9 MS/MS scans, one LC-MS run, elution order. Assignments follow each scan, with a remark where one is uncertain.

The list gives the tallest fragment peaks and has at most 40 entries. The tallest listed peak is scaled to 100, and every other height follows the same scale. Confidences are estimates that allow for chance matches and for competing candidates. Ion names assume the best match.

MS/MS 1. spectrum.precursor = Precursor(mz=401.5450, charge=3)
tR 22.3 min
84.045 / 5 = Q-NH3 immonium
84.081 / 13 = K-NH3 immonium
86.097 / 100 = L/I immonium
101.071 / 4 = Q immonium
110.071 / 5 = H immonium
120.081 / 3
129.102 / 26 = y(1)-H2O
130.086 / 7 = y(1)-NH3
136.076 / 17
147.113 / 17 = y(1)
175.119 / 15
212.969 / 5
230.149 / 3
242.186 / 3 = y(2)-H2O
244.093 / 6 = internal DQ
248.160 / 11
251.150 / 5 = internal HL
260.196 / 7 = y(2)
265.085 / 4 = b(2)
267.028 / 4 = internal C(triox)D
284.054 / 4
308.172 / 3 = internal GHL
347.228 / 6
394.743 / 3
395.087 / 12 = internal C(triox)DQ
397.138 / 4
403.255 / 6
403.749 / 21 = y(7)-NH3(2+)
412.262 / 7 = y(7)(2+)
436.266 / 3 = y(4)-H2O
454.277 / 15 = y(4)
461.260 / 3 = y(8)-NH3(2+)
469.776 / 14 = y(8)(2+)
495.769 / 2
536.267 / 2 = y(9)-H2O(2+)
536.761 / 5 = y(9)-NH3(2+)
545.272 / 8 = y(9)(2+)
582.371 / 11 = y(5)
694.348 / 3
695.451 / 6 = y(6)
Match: IC(triox)DQLKGHLK
ID confidence: 0.90
PTMs: trioxidation on C2
Formula: C50H87N15O17S
Calculated mass: 1201.6125 Da
Error: +0.6 ppm
Intensity explained: 79%
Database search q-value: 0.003
Protein match: Glycerol-3-phosphate dehydrogenase [NAD(+)], cytoplasmic (GPD1, Q5EA88)

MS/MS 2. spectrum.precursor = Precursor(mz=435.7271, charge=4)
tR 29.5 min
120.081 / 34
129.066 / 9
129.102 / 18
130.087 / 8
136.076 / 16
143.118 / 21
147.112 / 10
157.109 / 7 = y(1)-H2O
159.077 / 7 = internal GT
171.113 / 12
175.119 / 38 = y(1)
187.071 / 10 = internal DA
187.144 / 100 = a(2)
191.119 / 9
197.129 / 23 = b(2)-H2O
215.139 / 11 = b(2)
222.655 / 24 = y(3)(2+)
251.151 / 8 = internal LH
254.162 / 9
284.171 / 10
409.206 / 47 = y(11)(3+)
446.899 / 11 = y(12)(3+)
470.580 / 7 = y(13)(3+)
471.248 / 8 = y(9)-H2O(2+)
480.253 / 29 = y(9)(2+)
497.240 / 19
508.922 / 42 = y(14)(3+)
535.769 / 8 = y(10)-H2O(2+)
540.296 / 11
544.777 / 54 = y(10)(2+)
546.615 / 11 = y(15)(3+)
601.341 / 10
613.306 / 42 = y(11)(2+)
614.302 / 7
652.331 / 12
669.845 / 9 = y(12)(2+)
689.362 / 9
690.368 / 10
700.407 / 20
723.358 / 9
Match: TLDALHEGTGGQDLRR selected as M+1
ID confidence: 0.99
PTMs: none
Formula: C71H119N25O26
Calculated mass: 1737.8758 Da
Intensity explained: 65%
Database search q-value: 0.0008
Protein match: Epiplakin 1 (EPPK1, A0A3Q1LMV9)

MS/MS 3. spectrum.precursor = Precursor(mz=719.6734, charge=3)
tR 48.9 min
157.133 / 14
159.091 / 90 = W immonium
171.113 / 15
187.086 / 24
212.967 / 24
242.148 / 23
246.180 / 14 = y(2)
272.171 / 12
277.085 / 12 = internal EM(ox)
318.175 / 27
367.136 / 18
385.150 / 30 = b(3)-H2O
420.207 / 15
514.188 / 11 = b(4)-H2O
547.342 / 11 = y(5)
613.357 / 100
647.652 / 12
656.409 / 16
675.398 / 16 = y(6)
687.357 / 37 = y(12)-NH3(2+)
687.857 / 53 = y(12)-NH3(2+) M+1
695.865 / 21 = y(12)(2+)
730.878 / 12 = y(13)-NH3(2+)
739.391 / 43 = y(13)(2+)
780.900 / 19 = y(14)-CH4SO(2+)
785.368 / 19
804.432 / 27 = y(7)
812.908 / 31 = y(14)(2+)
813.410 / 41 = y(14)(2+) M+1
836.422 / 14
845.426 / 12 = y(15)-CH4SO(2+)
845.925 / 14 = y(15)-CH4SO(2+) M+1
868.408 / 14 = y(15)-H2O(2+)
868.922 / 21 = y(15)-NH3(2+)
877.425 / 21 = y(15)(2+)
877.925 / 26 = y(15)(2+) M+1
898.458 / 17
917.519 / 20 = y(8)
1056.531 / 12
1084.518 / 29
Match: ESWEM(ox)SSEEKLEQSTIVK selected as M+1
ID confidence: 0.99
PTMs: oxidation on M5
Formula: C91H146N22O36S
Calculated mass: 2154.9991 Da
Intensity explained: 61%
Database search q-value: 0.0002
Protein match: Peptidyl-prolyl cis-trans isomerase FKBP4 (FKBP4, Q9TRY0)

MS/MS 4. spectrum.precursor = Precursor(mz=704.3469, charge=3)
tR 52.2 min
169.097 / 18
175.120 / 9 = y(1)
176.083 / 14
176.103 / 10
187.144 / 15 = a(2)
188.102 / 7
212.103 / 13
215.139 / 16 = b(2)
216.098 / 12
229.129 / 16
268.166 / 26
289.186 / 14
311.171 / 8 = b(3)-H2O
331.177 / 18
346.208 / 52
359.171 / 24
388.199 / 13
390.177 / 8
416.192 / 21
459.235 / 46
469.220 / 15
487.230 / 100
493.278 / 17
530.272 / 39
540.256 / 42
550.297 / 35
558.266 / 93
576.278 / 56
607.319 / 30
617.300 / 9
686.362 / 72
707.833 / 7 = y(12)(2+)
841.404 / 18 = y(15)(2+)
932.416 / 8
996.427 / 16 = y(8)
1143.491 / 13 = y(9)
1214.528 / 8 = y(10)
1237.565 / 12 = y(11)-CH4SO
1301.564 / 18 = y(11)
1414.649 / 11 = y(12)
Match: LTNTPAVISAFSTM(ox)M(diox)SVHR
ID confidence: 0.30

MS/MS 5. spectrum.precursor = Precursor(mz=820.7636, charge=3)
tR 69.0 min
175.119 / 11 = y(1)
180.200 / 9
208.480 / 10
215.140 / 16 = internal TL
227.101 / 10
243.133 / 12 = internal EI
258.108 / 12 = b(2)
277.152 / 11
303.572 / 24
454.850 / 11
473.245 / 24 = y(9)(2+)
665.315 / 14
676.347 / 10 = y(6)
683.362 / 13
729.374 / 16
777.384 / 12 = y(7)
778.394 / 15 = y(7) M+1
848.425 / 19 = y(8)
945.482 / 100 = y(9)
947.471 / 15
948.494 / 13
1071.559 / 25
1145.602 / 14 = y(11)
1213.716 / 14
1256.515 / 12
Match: QEIEVTLGKDTVSLPATEMALGR selected as M+2
ID confidence: 0.85
Other possibilities: Q(deam)EIEVTLGKDTVSLPATEMALGR selected as M+1, probability 0.05
PTMs: none
Formula: C105H180N28O37S
Calculated mass: 2457.2785 Da
Intensity explained: 55%
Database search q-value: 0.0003
Protein match: Microtubule-associated protein 4 (MAP4, P36225)

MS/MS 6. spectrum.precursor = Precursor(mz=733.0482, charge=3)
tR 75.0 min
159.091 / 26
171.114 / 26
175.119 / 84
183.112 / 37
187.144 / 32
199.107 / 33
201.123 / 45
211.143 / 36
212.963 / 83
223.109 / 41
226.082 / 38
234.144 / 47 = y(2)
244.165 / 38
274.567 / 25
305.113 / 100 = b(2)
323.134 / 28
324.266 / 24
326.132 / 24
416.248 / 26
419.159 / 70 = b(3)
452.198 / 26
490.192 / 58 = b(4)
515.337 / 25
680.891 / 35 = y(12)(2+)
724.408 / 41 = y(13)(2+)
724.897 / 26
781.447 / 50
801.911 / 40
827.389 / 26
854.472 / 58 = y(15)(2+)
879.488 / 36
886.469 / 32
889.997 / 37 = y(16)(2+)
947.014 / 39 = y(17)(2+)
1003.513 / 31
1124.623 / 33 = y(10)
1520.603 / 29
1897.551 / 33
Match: (fo)-FENAFLSHVISQHQALLSK
ID confidence: 0.35

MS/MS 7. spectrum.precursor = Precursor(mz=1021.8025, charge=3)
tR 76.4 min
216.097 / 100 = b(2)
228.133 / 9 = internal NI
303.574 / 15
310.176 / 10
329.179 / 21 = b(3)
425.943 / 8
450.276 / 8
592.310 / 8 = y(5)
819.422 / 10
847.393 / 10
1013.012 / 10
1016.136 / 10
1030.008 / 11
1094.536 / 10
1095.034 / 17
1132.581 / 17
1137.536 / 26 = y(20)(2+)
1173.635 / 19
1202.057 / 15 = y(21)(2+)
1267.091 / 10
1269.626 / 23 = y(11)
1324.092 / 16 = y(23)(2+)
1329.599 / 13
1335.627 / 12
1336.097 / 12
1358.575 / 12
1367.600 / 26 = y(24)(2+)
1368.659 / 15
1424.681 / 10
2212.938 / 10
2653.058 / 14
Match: TNISDEESEQATEM(ox)LVHNAQNLMQSVK selected as M+1
ID confidence: 0.85
PTMs: oxidation on M14
Formula: C124H204N36O50S2
Calculated mass: 3061.3968 Da
Intensity explained: 48%
Protein match: Vinculin (VCL, A0ABI0NNT6)

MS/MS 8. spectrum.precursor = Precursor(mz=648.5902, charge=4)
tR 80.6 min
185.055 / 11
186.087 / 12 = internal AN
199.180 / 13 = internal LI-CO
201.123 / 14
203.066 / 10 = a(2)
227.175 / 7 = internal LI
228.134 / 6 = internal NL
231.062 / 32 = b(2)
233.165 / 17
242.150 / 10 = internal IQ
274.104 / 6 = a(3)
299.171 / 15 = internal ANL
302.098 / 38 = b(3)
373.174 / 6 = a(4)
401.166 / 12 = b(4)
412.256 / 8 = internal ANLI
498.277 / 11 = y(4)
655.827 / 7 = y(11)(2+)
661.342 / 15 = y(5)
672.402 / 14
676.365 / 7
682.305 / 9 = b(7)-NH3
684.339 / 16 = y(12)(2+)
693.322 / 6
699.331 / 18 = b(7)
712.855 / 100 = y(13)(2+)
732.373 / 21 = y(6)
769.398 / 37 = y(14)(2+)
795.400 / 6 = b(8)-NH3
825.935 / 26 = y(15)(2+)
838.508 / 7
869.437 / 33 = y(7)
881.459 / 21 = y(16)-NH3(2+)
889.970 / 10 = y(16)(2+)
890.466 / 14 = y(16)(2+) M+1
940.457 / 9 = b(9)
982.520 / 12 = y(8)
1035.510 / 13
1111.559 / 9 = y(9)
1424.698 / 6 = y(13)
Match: DDAVANLIQLIGGAQELHAYSVHR selected as M+1
ID confidence: 0.99
PTMs: none
Formula: C113H180N34O36
Calculated mass: 2589.3299 Da
Intensity explained: 86%
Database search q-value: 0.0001
Protein match: AP-1 complex subunit gamma (AP1G2, F6QYT8)

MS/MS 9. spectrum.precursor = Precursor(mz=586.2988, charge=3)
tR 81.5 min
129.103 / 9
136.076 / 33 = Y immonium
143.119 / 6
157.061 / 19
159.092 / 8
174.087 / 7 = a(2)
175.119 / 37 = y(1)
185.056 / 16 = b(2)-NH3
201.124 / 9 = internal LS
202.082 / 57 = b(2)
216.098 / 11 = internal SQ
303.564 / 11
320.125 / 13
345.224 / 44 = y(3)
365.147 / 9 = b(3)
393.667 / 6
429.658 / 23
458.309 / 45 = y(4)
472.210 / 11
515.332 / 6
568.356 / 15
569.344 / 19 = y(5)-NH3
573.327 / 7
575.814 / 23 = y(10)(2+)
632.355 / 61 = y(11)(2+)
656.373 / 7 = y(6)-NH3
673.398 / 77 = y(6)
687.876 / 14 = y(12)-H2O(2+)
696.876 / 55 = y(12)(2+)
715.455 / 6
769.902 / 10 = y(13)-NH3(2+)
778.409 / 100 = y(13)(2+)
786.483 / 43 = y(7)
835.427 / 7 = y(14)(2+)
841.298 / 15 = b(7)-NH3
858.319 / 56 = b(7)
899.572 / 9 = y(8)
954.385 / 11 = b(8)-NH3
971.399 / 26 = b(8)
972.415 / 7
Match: SNYELNDILSQLGIR and a sodium ion in place of a proton (+21.982 Da), position not fixed by the fragments
ID confidence: 0.90

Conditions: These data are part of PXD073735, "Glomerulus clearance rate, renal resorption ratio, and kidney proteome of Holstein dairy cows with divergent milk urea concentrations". The specimen is from Bos taurus. Conditions of this sample: strain: German Holstein; material: kidney cortex and medulla; medium: total mixed ration, 15% crude protein. The enzyme used for digestion was trypsin. The data come from Q Exactive HF.